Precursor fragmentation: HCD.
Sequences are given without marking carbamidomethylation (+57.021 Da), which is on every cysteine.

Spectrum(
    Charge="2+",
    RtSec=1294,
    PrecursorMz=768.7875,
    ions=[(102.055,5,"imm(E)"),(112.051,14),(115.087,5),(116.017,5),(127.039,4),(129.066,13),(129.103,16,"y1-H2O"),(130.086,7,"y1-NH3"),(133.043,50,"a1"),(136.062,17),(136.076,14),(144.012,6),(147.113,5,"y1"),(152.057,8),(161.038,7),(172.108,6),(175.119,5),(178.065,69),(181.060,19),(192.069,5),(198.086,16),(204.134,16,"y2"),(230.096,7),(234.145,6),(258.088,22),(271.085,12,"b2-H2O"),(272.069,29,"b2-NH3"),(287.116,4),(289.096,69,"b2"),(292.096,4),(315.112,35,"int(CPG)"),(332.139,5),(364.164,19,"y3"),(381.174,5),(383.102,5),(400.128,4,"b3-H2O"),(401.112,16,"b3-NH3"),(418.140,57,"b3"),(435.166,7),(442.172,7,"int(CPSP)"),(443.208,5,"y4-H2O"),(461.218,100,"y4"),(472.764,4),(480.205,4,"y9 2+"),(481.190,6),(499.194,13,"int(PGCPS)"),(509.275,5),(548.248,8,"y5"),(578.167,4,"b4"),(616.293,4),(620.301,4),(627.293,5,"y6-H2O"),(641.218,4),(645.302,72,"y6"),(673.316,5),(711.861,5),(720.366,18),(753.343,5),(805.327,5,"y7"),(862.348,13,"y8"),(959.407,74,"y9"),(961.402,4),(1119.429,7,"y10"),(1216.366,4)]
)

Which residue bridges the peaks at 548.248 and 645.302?
It works out to 97.054, which fits proline (P) (residue mass 97.053).

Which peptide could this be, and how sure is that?
1. CQECPGCPSPCGK [high, 99%]

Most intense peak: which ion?
The peak at m/z 461.218 is assigned to y4, which represents the last 4 residues (PCGK), charge 1+.

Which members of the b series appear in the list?
b2, b3 and b4.

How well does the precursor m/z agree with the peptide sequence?
The calculated value is m/z 768.7885, and the resulting error is -1.4 ppm.